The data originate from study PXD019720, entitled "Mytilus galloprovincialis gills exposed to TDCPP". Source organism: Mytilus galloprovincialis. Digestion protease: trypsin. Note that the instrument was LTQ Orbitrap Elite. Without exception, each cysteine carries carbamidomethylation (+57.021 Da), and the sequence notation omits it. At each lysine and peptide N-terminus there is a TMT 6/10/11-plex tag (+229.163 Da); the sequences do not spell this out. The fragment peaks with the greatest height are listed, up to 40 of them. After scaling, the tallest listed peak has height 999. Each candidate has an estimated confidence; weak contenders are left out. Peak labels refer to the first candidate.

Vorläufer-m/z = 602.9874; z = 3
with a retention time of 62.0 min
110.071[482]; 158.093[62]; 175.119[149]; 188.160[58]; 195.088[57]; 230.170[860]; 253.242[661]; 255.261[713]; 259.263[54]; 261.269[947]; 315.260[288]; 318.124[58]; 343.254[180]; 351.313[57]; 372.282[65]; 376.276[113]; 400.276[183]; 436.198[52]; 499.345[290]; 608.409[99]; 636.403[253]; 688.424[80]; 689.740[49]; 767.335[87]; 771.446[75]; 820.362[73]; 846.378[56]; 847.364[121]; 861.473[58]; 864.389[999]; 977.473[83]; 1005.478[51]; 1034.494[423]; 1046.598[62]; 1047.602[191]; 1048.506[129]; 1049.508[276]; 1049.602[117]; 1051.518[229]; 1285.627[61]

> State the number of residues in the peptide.
14 amino acid residues.

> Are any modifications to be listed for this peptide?
Modifications to report: none.

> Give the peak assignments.
y(1)	175.119
y(7)	864.389
y(8)	977.473
y(9)	1034.494
b(2)	400.276
b(3)	499.345
b(4)	636.403
y(1)-NH3	158.093
y(7)-H2O	846.378
y(7)-NH3	847.364
a(2)	372.282
a(4)	608.409
imm. H	110.071
whole tag	230.170

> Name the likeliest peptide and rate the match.
GLVHHGIVENMESR
Estimated confidence: very strong, 98%
Alternative assignments: nothing close

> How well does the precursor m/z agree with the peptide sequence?
Expected m/z 602.9876; deviation -0.3 ppm.

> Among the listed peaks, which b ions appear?
b2, b3 and b4.

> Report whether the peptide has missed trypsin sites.
None.